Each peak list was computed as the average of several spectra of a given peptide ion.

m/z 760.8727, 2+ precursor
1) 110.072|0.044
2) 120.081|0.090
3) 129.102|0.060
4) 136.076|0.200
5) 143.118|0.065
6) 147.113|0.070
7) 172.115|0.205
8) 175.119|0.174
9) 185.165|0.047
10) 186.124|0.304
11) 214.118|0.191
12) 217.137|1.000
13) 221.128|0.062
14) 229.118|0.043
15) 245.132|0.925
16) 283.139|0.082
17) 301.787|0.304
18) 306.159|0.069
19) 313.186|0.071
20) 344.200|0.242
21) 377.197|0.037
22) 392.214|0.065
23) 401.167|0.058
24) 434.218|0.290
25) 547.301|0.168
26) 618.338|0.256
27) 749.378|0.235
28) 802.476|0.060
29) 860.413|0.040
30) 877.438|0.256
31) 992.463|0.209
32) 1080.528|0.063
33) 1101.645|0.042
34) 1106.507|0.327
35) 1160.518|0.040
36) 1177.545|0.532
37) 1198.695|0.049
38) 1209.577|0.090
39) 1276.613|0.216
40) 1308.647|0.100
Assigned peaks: 175.119 y(1) +R | 306.159 y(2) +M | 377.197 y(3) +A | 434.218 y(4) +G | 547.301 y(5) +L | 618.338 y(6) +A | 749.378 y(7) +M | 877.438 y(8) +Q | 992.463 y(9) +D | 1106.507 y(10) +N | 1177.545 y(11) +A | 1276.613 y(12) +V | 245.132 b(2) +ML | 344.200 b(3) +V | 860.413 y(8)-NH3 | 1160.518 y(11)-NH3 | 217.137 a(2) | 313.186 ALGA internal
ID: MLVANDQMALGAMR (confidence 0.99)
PTMs: none
Elemental formula: C62H109N19O19S3
Monoisotopic mass: 1519.7309 Da
Bonds covered: 12 of 13
Protein match: Lactose operon repressor (lacI, P03023)
Location: 242-255

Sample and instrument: Organism: Escherichia coli. Fragmentation: HCD.